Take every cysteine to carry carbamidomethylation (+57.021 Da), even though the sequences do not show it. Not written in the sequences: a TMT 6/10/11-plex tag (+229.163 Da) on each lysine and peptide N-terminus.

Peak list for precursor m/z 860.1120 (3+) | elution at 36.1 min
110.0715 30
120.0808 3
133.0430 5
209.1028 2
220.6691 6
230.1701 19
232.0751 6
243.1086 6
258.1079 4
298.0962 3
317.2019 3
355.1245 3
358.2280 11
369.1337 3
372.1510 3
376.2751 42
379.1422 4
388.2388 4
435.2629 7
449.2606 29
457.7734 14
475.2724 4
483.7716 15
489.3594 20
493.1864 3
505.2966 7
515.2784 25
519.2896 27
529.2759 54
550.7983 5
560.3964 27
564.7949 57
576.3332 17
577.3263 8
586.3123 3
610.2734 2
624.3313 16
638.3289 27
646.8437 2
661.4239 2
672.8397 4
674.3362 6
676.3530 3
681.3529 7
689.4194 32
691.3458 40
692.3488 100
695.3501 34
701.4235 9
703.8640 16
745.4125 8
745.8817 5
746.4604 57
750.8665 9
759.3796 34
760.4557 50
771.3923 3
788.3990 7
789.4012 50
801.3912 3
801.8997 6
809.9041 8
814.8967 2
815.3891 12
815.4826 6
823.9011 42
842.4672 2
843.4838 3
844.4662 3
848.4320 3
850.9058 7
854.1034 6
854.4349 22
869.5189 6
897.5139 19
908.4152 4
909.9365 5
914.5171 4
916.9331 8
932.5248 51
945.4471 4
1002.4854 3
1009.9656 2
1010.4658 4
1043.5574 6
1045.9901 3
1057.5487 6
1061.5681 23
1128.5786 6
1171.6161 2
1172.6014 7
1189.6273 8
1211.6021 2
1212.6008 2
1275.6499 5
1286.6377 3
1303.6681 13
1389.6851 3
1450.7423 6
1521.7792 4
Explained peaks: {"376.2751": "y1", "489.3594": "y2", "560.3964": "y3", "746.4604": "y5", "932.5248": "y7", "1061.5681": "y8", "1189.6273": "y9", "1303.6681": "y10", "1450.7423": "y11", "1521.7792": "y12", "909.9365": "y14^2", "358.2280": "b1", "505.2966": "b2", "576.3332": "b3", "689.4194": "b4", "760.4557": "b5", "897.5139": "b6", "449.2606": "b6^2", "1057.5487": "b7", "529.2759": "b7^2", "1128.5786": "b8", "564.7949": "b8^2", "1275.6499": "b9", "638.3289": "b9^2", "1389.6851": "b10", "695.3501": "b10^2", "759.3796": "b11^2", "823.9011": "b12^2", "916.9331": "b14^2", "945.4471": "b15^2", "1009.9656": "b16^2", "843.4838": "y6-18", "844.4662": "y6-17", "914.5171": "y7-18", "1043.5574": "y8-18", "1171.6161": "y9-18", "1172.6014": "y9-17", "586.3123": "y9-18^2", "1286.6377": "y10-17", "750.8665": "b11-17^2", "814.8967": "b12-18^2", "815.3891": "b12-17^2", "850.9058": "b13-17^2", "908.4152": "b14-17^2", "661.4239": "a4", "869.5189": "a6", "854.1034": "p-18^3", "854.4349": "p-17^3", "209.1028": "int(AH)", "232.0751": "int(CA)", "243.1086": "int(NQ)", "258.1079": "int(QE)", "298.0962": "int(HC)", "369.1337": "int(AHC)", "372.1510": "int(NQE)", "379.1422": "int(CAF)", "493.1864": "int(CAFN)", "110.0715": "immonium H", "120.0808": "immonium F", "133.0430": "immonium C(cam)", "230.1701": "tag ion", "1010.4658": "b16^2+i"}
Top candidate: QFAIAHCAFNQEAN[+0.9840]GEALK
Estimated probability: 0.99
Alternative assignments: none close
PTMs: deamidation on N14
Theoretical neutral mass: 2577.3052 Da
Mass error: +3.5 ppm
Explained intensity: 67%
Backbone bonds with an ion: 17 of 18
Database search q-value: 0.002
Taxon: Oceanidesulfovibrio marinus
Measured neutral mass: 2577.314 Da

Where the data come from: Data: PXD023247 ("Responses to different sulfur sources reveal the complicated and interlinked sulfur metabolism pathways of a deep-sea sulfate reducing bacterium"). The sample under study is from Oceanidesulfovibrio marinus. Sample conditions: run type: fraction series; strain: CS1; material: cells. The proteins had been digested by trypsin. MS instrument: Q Exactive Plus | fragmentation: HCD.